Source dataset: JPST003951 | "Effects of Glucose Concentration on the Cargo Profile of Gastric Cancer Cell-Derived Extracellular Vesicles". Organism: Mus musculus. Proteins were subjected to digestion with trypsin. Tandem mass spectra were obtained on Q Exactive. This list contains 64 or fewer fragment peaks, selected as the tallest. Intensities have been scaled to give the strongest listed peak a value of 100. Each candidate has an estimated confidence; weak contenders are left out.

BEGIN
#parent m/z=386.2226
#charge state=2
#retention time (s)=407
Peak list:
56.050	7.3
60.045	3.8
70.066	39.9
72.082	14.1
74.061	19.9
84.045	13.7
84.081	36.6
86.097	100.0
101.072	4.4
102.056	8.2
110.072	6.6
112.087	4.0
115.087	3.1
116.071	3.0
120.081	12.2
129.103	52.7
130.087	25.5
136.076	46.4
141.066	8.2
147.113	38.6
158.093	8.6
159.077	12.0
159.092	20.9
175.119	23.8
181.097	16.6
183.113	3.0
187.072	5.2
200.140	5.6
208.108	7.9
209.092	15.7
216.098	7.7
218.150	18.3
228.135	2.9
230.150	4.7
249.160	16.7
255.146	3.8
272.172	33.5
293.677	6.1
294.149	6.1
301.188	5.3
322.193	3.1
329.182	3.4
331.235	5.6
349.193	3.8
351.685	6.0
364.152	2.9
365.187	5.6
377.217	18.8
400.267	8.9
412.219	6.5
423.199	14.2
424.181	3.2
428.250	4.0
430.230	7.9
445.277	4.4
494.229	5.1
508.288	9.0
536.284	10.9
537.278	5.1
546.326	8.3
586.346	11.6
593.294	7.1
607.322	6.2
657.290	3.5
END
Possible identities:
#1 QPTNLAK	99%
Modified residues: none
Formula: C33H58N10O11
Theoretical neutral mass: 770.4287 Da
Mass error: +2.6 ppm
Share of listed intensity explained: 55%
Backbone bonds with an ion: 6 of 6
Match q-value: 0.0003
From protein: LOC72520 protein (LOC72520, Q811J2)
Location: 395-401
Protein's organism: Mus musculus
Annotation: imm. P 70.066, imm. T 74.061, imm. Q-NH3 84.045, imm. K-NH3 84.081, imm. L/I 86.097, a1 101.072, y1-H2O 129.103, y1-NH3 130.087, y1 147.113, y2-H2O 200.140, b2-H2O 208.108, b2-NH3 209.092, y2 218.150, y6²⁺ 322.193, int(TNL) 329.182, y3 331.235, p-H2O²⁺ 377.217, b4-H2O 423.199, b4-NH3 424.181, y4-NH3 428.250, y4 445.277, b5-H2O 536.284, y5 546.326, b6-H2O 607.322